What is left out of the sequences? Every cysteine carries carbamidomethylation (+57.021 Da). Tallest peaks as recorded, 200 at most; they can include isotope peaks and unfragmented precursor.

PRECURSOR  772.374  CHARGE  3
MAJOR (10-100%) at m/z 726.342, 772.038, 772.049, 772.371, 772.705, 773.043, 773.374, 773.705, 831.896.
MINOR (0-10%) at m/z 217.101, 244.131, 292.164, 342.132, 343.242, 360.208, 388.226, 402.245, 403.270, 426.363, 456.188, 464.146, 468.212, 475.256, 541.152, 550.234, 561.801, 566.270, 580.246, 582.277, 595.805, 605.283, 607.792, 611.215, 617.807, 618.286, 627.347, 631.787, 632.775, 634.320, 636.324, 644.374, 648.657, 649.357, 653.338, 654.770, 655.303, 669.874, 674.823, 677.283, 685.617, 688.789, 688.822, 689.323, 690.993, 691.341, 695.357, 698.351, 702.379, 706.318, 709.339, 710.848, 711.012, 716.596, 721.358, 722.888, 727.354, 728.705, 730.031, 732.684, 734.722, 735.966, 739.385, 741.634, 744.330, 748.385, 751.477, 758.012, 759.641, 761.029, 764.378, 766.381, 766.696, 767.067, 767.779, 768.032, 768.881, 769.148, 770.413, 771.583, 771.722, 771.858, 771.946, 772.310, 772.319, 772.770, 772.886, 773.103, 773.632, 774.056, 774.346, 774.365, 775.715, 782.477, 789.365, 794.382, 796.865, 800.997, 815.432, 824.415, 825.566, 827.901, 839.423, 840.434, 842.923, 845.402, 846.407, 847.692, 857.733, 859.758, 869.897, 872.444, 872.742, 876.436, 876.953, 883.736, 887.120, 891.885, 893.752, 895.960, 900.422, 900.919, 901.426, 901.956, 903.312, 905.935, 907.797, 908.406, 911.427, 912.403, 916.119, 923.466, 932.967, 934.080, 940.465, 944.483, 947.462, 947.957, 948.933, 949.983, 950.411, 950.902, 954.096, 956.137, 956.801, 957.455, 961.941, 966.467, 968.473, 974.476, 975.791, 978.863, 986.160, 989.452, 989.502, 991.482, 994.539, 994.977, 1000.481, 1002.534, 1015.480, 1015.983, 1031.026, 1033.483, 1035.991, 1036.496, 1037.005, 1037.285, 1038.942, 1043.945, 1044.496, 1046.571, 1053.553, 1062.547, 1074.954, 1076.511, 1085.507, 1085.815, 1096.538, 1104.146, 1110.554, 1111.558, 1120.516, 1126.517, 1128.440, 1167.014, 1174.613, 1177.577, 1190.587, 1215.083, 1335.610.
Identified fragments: 726.342 is y6 | 839.423 is y7 +I | 940.465 is y8 +T | 1053.553 is y9 +I | 595.805 is y10++ +H | 774.365 is y13++ +ENN | 831.896 is y14++ +D | 900.422 is y15++ +H | 1000.481 is y17++ +SL | 1035.991 is y18++ +A | 690.993 is y18+++ | 653.338 is b6 | 631.787 is b11++ | 872.444 is b16++ | 244.131 is y2-H2O | 923.466 is y8-NH3 | 891.885 is y15-NH3++ | 991.482 is y17-H2O++ | 1076.511 is b19-NH3++ | 766.381 is prec-H2O+++ | 766.696 is prec-NH3+++ | 772.371 is prec+++ | 772.705 is prec+++ iso1 | 773.043 is prec+++ iso2 | 773.374 is prec+++ iso3 | 840.434 is y7 iso1 | 900.919 is y15++ iso1 | 901.426 is y15++ iso2 | 1036.496 is y18++ iso1 | 1037.005 is y18++ iso2
Best match: MIASLHDENNHITIPGFYDK [99%]
Modifications: none; Elemental formula: C103H155N27O32S; Calculated monoisotopic mass: 2314.1052 Da; Intensity explained: 44%; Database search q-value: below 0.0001; Observed mass: 2314.100 Da; Order taken from the database: M1-I2, S4-L5, E8-N10, P15-G16, F17-K20

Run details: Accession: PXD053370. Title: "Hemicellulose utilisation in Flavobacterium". organism=Flavobacterium sp. F52. Whole-cell proteomics of Flavobacterium strains grown on xyloglucan versus glucose as sole carbon source to identify the machinery for xyloglucan utilisation. Triplicate cultures were compared by label-free quantification, revealing an induced polysaccharide utilisation locus (XyGUL). Experimental condition: strain: DSM2064 (UW101); material: whole cells; medium: minimal A medium with xyloglucan. Digestion protease: trypsin. Spectra were acquired on Orbitrap Fusion.